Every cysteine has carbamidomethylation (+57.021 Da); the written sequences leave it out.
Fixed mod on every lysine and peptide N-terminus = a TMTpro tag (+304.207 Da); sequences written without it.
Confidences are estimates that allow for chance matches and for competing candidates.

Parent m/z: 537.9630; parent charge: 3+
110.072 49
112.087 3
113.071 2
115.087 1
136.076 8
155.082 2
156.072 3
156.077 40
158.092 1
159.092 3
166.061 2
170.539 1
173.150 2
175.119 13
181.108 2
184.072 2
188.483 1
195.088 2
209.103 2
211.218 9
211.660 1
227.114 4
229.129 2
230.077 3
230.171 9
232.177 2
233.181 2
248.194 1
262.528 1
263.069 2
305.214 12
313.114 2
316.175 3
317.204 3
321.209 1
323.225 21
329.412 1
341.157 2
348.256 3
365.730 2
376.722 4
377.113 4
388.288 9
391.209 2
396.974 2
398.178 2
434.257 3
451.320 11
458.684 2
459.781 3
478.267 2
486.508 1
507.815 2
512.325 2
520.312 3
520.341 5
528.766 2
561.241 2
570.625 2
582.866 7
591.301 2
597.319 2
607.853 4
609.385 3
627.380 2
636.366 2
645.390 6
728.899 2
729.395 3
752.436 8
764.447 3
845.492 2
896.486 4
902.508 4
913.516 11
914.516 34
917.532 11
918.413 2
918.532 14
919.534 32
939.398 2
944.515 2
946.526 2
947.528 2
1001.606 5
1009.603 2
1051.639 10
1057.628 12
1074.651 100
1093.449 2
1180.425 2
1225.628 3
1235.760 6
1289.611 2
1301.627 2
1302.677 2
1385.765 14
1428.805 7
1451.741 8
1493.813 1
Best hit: EKGGAYGGGAH
Match probability: 0.99
PTMs: only the fixed ones; Mass error: +0.6 ppm; Matched intensity: 25%; Source protein: Presequence protease, mitochondrial (PITRM1, A0A9F5J351); Position in protein: 804-814; Protein's organism: Python bivittatus; Termini: one end was not made by the enzyme; Order taken from the database: K2-A5
Peak identities:
110.072: imm. H
136.076: imm. Y
156.077: y1
209.103: y2-H2O
227.114: y2
305.214: tag ion
341.157: y4
398.178: y5
434.257: b1
561.241: y6
607.853: b6++
636.366: b7++
728.899: b10++
729.395: b10++ 13C
1051.639: b5
1385.765: b9

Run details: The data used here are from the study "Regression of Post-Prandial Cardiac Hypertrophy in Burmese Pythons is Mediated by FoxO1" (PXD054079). Sample source (organism): Python bivittatus. Recorded for this sample: material: heart ventricle tissue; mixed: pooled feeding timepoints (TMT multiplex). The peptides come from proteins digested with trypsin. The instrument used was Q Exactive HF-X. Fragment m/z values are singly charged equivalents where a charge could be assigned, and as recorded otherwise.